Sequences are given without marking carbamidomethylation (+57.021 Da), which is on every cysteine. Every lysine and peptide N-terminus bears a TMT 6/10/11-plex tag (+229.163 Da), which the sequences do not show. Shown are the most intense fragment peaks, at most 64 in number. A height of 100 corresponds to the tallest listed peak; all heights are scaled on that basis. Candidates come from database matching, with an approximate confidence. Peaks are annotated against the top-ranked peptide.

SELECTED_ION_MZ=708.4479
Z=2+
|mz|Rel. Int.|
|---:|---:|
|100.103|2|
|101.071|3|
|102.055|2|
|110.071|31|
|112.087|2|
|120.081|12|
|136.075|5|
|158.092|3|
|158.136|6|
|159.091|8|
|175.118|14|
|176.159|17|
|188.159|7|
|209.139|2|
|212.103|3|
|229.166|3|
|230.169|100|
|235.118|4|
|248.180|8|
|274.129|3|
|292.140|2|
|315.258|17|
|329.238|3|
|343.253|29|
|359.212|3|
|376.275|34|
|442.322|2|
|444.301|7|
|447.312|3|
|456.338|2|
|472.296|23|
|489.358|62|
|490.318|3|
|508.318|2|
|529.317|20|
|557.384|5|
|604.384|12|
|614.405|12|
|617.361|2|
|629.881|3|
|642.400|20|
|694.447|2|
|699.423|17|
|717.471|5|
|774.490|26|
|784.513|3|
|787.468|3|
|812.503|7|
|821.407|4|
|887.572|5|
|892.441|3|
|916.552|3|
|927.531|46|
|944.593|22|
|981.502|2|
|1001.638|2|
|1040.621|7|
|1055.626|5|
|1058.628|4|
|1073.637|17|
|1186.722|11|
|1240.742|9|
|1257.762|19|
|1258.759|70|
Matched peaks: 376.28 y1 +K | 489.36 y2 +L | 604.38 y3 +D | 717.47 y4 +L | 774.49 y5 +G | 887.57 y6 +I | 944.59 y7 +G | 1073.64 y8 +E | 343.25 b1 +L | 472.30 b2 +E | 529.32 b3 +G | 642.40 b4 +I | 699.42 b5 +G | 812.50 b6 +L | 927.53 b7 +D | 1040.62 b8 +L | 1055.63 y8-18 | 315.26 a1 | 444.30 a2 | 614.41 a4 | 784.51 a6 | 102.06 immonium E | 230.17 cleaved tag
Leading candidate: LEGIGLDLK, 99%
Modified residues: only the fixed ones | Calculated monoisotopic mass: 1414.8801 Da | Bond coverage: 8 of 8 | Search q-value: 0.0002 | Protein match: Ubiquitin-like protein 7 (NEMVEDRAFT_v1g240350, A7RS97) | Residues: 17-25 | Organism: Nematostella vectensis | Precursor neutral mass: 1414.881 Da | Order not fixed by the main ion series: none

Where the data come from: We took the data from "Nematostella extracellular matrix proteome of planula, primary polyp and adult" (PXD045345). The sample analysed here came from Nematostella vectensis. Experimental condition: material: decellularized mesoglea (extracellular matrix). The sample was digested using trypsin. Recorded on Q Exactive.